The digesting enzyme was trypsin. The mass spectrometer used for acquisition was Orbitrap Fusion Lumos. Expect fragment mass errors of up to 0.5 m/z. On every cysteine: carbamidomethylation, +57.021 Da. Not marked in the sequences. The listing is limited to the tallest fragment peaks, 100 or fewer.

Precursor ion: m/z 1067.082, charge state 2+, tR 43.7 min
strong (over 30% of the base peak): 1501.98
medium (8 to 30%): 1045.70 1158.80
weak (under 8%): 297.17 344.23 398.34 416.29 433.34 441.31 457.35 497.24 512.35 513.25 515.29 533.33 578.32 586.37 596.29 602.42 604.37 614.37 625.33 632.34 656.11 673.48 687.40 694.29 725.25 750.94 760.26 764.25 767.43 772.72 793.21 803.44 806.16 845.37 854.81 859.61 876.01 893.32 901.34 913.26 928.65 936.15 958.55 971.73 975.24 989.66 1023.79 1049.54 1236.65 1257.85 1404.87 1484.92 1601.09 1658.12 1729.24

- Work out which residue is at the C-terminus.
  R (arginine).

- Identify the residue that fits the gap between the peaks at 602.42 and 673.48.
  Measured gap 71.06 versus residue mass 71.04: a match to alanine (A).

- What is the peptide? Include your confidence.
  TSESAGVPFVISVSVANSILR, 99%

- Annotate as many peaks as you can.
  1501.98 is y14, 1158.80 is y11, 1045.70 is y10, 1658.12 is y16, 859.61 is y8, 1257.85 is y12, 614.37 is b7-H2O, 515.29 is b6-H2O, 1484.92 is y14-NH3, 1404.87 is y13, 632.34 is b7, 533.33 is b6, 772.72 is y7, 673.48 is y6, 602.42 is y5